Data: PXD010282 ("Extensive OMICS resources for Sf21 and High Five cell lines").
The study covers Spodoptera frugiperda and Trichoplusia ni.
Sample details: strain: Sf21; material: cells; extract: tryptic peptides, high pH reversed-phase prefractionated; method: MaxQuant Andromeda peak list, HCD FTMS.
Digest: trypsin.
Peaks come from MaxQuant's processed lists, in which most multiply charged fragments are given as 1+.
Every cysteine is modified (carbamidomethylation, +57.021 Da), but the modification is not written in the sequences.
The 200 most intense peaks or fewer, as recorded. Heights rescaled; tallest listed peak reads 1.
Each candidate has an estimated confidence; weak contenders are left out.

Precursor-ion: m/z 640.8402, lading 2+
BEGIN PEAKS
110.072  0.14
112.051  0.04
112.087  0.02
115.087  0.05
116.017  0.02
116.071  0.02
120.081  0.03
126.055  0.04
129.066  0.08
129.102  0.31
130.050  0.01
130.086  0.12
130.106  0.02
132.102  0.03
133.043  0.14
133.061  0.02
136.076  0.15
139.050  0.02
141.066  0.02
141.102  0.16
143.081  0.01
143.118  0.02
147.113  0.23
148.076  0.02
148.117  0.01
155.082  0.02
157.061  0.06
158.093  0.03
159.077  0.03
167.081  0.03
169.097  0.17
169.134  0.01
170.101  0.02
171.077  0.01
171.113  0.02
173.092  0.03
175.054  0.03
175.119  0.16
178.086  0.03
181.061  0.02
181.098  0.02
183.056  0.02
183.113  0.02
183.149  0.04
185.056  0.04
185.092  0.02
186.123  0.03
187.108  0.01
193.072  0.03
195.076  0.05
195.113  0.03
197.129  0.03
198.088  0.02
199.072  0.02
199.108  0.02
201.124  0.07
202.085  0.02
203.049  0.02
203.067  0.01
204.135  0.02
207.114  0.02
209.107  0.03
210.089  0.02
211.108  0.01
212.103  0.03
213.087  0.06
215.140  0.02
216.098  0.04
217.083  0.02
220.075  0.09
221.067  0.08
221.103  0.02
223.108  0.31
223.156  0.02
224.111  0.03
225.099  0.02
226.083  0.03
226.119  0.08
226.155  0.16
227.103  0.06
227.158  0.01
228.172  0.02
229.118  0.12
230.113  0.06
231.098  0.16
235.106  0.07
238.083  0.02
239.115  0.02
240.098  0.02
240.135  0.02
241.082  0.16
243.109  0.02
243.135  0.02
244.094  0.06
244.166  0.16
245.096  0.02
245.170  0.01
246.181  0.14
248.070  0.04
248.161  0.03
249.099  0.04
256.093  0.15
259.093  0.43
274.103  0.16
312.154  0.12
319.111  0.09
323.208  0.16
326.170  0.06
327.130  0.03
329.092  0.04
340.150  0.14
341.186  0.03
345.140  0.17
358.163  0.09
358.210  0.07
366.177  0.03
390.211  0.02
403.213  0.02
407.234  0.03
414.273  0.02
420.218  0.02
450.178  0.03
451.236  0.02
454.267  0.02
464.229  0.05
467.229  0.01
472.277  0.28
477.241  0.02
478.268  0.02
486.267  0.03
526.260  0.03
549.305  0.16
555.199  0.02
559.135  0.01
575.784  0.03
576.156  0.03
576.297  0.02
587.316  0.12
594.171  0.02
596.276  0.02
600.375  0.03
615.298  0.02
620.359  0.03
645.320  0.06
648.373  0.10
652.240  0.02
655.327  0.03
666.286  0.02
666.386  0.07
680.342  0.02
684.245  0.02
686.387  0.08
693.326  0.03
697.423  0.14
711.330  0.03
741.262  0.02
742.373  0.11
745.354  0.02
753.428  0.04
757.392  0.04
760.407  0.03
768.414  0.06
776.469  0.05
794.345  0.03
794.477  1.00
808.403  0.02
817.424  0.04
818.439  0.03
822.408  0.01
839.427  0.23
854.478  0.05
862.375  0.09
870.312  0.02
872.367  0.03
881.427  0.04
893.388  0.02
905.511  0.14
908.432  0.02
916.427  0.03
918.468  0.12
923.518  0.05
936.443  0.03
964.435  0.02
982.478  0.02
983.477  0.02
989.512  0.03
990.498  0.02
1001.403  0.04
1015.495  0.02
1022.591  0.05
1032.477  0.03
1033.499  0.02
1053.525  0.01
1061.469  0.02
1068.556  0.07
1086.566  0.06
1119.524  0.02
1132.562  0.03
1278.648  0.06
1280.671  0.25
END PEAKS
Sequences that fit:
1. EEVEPPKPEVK, probability 0.99
PTMs: none; Molecular formula: C57H93N13O20; Theoretical neutral mass: 1279.6660 Da; Precursor mass error: -0.1 ppm; Matched intensity: 36%; Bonds covered: 8 of 10
Peak identities:
129.102: y1-H2O
130.086: y1-NH3
130.106: y1-H2O isotope
147.113: y1
148.117: y1 isotope
228.172: y2-H2O
231.098: a2
241.082: b2-H2O
246.181: y2
259.093: b2
323.208: internal-PPK
326.170: internal-VEP
340.150: b3-H2O
358.163: b3
454.267: y4-H2O
472.277: y4
549.305: internal-PPKPE
600.375: y5
648.373: internal-PPKPEV
697.423: y6
776.469: y7-H2O
794.477: y7
905.511: y8-H2O
923.518: y8
1022.591: y9
1280.671: precursor